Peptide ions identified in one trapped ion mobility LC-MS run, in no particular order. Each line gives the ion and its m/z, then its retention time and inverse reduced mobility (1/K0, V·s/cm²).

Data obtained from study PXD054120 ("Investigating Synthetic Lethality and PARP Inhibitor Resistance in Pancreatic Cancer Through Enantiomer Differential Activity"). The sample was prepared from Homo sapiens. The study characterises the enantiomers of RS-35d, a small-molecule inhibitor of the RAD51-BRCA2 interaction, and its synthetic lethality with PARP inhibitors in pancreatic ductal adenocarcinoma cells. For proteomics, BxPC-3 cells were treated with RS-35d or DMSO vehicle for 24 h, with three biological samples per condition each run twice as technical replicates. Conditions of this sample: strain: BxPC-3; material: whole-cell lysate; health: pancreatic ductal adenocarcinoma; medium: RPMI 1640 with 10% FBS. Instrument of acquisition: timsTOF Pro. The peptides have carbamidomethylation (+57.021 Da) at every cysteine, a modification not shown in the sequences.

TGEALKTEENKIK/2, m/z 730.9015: 15.3 min, 1/K0 1.048
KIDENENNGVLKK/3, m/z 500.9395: 13.3 min, 1/K0 0.780
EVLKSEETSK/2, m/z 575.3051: 11.1 min, 1/K0 0.888
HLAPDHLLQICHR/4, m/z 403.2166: 24.4 min, 1/K0 0.759
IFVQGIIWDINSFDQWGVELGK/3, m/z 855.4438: 59.0 min, 1/K0 1.008
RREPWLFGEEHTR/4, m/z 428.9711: 21.9 min, 1/K0 0.766
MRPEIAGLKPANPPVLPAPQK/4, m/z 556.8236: 32.1 min, 1/K0 0.962
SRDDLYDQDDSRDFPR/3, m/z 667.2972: 24.2 min, 1/K0 0.903
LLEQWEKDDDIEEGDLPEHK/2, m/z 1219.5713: 33.4 min, 1/K0 1.231
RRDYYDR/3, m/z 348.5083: 10.2 min, 1/K0 0.699
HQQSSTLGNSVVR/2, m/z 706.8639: 15.1 min, 1/K0 0.990
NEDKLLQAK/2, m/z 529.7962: 15.2 min, 1/K0 0.857
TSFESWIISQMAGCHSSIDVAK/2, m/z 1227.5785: 49.8 min, 1/K0 1.377
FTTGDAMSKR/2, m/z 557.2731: 15.3 min, 1/K0 0.910
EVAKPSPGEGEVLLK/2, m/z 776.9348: 25.6 min, 1/K0 1.047
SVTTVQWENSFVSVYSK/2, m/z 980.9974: 58.2 min, 1/K0 1.174
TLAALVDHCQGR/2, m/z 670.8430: 23.4 min, 1/K0 1.016
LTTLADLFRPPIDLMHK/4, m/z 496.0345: 51.1 min, 1/K0 0.831
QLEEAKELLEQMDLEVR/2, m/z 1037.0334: 47.1 min, 1/K0 1.250
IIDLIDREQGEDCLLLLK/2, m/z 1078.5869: 47.3 min, 1/K0 1.258
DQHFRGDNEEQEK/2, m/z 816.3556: 7.7 min, 1/K0 1.006
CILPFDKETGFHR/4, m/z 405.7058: 30.6 min, 1/K0 0.766
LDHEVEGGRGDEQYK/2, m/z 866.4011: 14.0 min, 1/K0 1.075
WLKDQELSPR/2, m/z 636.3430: 23.3 min, 1/K0 0.962
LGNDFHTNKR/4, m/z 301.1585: 7.7 min, 1/K0 0.657
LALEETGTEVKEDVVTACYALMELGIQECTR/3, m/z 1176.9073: 57.4 min, 1/K0 1.335
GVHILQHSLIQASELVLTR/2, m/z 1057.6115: 42.3 min, 1/K0 1.262
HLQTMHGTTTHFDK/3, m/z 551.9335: 13.7 min, 1/K0 0.826
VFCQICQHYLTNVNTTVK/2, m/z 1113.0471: 32.8 min, 1/K0 1.269
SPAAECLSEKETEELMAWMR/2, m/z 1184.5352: 47.9 min, 1/K0 1.281
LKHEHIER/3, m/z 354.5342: 6.4 min, 1/K0 0.710
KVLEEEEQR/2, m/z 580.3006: 12.3 min, 1/K0 0.903
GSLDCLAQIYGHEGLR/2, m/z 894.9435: 38.7 min, 1/K0 1.181
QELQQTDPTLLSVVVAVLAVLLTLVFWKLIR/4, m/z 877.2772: 59.0 min, 1/K0 1.110
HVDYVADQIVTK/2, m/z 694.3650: 24.9 min, 1/K0 0.975
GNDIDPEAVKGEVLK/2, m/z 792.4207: 29.7 min, 1/K0 1.076
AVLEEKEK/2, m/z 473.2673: 8.2 min, 1/K0 0.818
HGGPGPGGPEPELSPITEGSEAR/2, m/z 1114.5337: 28.5 min, 1/K0 1.184
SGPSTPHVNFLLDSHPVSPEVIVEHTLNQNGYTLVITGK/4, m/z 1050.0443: 50.4 min, 1/K0 1.125
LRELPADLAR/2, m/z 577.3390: 24.4 min, 1/K0 0.909
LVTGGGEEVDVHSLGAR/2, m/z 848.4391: 27.2 min, 1/K0 1.145
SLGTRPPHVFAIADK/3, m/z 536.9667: 26.7 min, 1/K0 0.798
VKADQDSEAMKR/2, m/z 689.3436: 7.5 min, 1/K0 0.963
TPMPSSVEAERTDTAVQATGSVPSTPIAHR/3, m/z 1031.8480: 29.9 min, 1/K0 1.211
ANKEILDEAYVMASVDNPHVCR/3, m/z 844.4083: 36.9 min, 1/K0 1.076
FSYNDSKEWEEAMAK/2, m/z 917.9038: 33.0 min, 1/K0 1.133
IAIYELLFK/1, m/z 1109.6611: 52.6 min, 1/K0 1.234
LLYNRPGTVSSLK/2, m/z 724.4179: 24.2 min, 1/K0 1.016
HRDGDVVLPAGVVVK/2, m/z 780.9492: 27.7 min, 1/K0 1.044
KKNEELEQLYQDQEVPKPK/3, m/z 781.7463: 24.9 min, 1/K0 1.002
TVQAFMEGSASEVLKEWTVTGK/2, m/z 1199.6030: 50.1 min, 1/K0 1.391
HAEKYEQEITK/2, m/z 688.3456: 13.1 min, 1/K0 0.986
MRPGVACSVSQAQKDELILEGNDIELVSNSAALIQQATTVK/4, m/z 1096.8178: 58.5 min, 1/K0 1.017
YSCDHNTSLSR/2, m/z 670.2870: 13.2 min, 1/K0 0.931
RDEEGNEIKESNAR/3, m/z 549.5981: 7.7 min, 1/K0 0.834
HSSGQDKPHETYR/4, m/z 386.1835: 7.2 min, 1/K0 0.741
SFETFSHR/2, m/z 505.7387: 17.7 min, 1/K0 0.826
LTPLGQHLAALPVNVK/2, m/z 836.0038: 37.1 min, 1/K0 1.153
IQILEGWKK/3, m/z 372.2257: 29.7 min, 1/K0 0.724
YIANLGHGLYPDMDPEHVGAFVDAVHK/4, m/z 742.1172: 42.7 min, 1/K0 0.982
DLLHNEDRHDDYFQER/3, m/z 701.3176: 25.8 min, 1/K0 0.919
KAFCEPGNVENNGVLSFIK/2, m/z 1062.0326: 39.4 min, 1/K0 1.195
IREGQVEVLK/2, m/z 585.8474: 20.0 min, 1/K0 0.927
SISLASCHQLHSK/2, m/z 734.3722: 16.4 min, 1/K0 1.047